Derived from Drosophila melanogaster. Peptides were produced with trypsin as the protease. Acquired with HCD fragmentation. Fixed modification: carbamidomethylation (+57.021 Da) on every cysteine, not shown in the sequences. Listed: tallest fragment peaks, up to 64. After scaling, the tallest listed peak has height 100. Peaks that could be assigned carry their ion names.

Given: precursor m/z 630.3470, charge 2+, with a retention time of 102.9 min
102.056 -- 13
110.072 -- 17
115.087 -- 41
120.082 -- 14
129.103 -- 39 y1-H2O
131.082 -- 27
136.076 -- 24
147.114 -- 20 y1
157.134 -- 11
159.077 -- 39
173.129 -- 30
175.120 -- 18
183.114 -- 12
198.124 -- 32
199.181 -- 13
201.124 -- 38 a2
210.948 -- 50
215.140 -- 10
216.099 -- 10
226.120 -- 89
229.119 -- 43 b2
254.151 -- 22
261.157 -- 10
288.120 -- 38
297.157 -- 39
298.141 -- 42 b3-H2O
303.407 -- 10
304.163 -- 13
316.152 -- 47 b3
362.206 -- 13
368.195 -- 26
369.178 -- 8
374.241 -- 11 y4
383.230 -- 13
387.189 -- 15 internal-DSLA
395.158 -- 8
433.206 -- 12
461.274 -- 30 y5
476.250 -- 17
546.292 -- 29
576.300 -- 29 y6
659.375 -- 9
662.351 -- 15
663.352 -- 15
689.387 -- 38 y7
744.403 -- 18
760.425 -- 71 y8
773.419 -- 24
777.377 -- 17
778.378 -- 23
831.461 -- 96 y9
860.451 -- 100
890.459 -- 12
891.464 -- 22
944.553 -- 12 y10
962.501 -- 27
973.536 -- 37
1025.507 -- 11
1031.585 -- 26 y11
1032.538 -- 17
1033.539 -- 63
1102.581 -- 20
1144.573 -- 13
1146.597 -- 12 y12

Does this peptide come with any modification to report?
No modification to report.

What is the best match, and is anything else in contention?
{"LDSLAALDSGGLK": "99%"}

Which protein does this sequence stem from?
polyribonucleotide nucleotidyltransferase (PNPase, Q5U1D1), residues 405 to 417.

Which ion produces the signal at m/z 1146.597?
m/z 1146.597 = y12; the last 12 residues (DSLAALDSGGLK), charge 1+.